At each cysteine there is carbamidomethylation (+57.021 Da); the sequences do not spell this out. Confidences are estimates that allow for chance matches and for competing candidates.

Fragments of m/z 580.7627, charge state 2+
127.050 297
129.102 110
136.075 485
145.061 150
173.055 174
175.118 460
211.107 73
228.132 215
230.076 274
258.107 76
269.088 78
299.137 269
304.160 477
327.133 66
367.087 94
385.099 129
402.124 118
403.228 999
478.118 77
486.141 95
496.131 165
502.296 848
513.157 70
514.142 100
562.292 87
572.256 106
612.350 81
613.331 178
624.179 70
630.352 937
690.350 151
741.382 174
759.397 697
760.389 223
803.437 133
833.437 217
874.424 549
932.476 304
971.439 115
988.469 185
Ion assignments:
175.118,y1 +R
304.160,y2 +E
403.228,y3 +V
502.296,y4 +V
630.352,y5 +Q
759.397,y6 +E
874.424,y7 +D
988.469,y8 +N
173.055,b2 +GD
402.124,b4 +ND
613.331,y5-NH3
741.382,y6-H2O
971.439,y8-NH3
269.088,b3-H2O
385.099,b4-NH3
513.157,b5-H2O
514.142,b5-NH3
145.061,a2
228.132,int QV
230.076,int DN
258.107,int EQ
Suggested sequence: GDNDEQVVER [secure]
Chemical formula: C45H73N15O21
Precursor error: +0.3 ppm
Bonds covered: 8 of 9
Measured neutral mass: 1159.511 Da
Order not fixed by the main ion series: G1-D2

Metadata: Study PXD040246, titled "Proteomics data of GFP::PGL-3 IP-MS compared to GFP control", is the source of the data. This one is from Caenorhabditis elegans. Recorded for this sample: material: embryos; treatment: heat stress (26 °C); extract: GFP-Trap immunoprecipitation. The enzyme used for digestion was trypsin. Fragment spectra were generated by HCD and measured on Orbitrap Exploris 480.